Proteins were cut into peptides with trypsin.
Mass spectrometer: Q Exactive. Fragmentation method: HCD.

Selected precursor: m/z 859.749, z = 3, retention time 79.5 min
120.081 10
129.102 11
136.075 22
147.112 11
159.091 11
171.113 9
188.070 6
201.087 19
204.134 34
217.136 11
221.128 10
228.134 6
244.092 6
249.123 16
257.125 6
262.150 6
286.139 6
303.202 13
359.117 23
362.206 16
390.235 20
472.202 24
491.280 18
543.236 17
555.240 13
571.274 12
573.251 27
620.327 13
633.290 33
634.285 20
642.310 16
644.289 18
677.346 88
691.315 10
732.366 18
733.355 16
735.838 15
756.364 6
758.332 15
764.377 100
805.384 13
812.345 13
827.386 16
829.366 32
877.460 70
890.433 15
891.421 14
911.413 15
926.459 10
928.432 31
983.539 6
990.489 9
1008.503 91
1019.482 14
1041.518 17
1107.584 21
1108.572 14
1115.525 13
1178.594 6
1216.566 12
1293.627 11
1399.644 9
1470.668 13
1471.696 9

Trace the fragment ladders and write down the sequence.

For the precursor at m/z 859.749 in charge state 3+, the neutral mass is 2576.225 Da.

Starting from water plus a proton (19.018), the y series reads from the C-terminus:
y1 147.112: +128.094 = K
y2 204.134: +57.022 = G
y3 303.202: +99.068 = V
y4 390.235: +87.033 = S
y5 491.280: +101.045 = T
y6 620.327: +129.047 = E
y7 677.346: +57.019 = G
y8 764.377: +87.031 = S
y9 877.460: +113.083 = L/I
y10 1008.503: +131.043 = M
y12 1178.594: +170.091 = tentatively A + V, or G + L/I, order unknown
y13 1293.627: +115.033 = D
The whole peptide (MH+) lies 1283.61 above the last y ion, matching a gap, not read here

b series, read from the N-terminus, beginning at a proton (1.007):
b2 201.087: +200.080 = tentatively A + E, order unknown
b ion 573.251: +372.164 = maybe W + W
b ion 644.289: +71.038 = A
b ion 758.332: +114.043 = N
b ion 829.366: +71.034 = A
b ion 928.432: +99.066 = V
b ion 1041.518: +113.086 = L/I
b ion 1399.644: +358.126 = a gap, not read here
b ion 1470.668: +71.024 = A

Across the two ladders, b 1041.518 to the complement of y 1293.627: 243.09 = tentatively D + Q, or E + N, or G + W, order unknown
Across the two ladders, b 1470.668 to the complement of y 1008.503: 99.07 = V

Result: [gap 200.080][gap 372.164]ANAVL[gap 243.09]DAVMLSGETSVGK, incomplete where a mass is shown. I and L are not distinguished.

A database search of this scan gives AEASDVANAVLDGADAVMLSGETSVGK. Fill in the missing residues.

AE accounts for the 200.080 gap (calc. 200.080).
ASDV accounts for the 372.164 gap (calc. 372.164).
DGA accounts for the 243.09 gap (calc. 243.086).
The peptide's calculated mass is 2576.228 Da.

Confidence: near certain
Annotated peaks: 129.102 = y1-18 | 147.112 = y1 | 171.113 = int VA | 201.087 = b2 | 204.134 = y2 | 244.092 = int DGA | 257.125 = int ANA | 286.139 = int DVA | 303.202 = y3 | 359.117 = int DGAD | 390.235 = y4 | 491.280 = y5 | 555.240 = b6-18 | 573.251 = b6 | 620.327 = y6 | 644.289 = b7 | 677.346 = y7 | 758.332 = b8 | 764.377 = y8 | 812.345 = b9-17 | 829.366 = b9 | 877.460 = y9 | 911.413 = b10-17 | 928.432 = b10 | 990.489 = y10-18 | 1008.503 = y10 | 1041.518 = b11 | 1178.594 = y12 | 1293.627 = y13 | 1399.644 = b15 | 1470.668 = b16